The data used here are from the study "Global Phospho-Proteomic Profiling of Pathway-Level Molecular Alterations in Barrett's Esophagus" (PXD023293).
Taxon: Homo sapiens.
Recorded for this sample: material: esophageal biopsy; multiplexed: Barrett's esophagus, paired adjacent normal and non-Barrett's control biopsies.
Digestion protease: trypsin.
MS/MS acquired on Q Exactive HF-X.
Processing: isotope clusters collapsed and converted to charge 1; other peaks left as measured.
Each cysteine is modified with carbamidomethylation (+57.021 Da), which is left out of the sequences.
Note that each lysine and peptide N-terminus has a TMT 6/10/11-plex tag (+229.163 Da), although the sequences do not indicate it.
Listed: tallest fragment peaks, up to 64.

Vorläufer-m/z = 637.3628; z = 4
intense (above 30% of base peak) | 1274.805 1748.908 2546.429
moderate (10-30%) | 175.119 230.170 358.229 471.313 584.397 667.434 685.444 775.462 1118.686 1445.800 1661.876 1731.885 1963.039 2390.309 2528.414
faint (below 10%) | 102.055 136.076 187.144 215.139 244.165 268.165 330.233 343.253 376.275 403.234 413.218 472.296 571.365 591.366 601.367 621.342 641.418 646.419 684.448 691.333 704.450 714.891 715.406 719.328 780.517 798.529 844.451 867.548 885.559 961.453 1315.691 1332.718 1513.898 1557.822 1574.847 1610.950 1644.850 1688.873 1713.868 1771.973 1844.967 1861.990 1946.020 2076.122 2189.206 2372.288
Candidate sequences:
  QLLTLSSELSQARDENKR, 0.99
Modified residues: only the fixed ones
Chemical formula: C102[13C]8H190N30[15N]2O36
Theoretical neutral mass: 2545.4230 Da
Matched intensity: 63%
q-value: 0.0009
Protein match: Ezrin (EZR, P15311)
Protein's organism: Homo sapiens
Precursor neutral mass: 2545.422 Da
Identified fragments:
175.12: y1
646.42: y3
775.46: y4
1332.72: y9
1445.80: y10
1574.85: y11
1661.88: y12
1748.91: y13
1861.99: y14
1963.04: y15
2076.12: y16
2189.21: y17
358.23: b1
471.31: b2
584.40: b3
685.44: b4
798.53: b5
885.56: b6
1771.97: b14
1315.69: y9-17
714.89: y10-17^2
1557.82: y11-17
1644.85: y12-17
1731.89: y13-17
1844.97: y14-17
1946.02: y15-17
667.43: b4-18
780.52: b5-18
867.55: b6-18
330.23: a1
2546.43: p
187.14: LT-28 internal
215.14: LT internal
102.06: imm. E
230.17: whole tag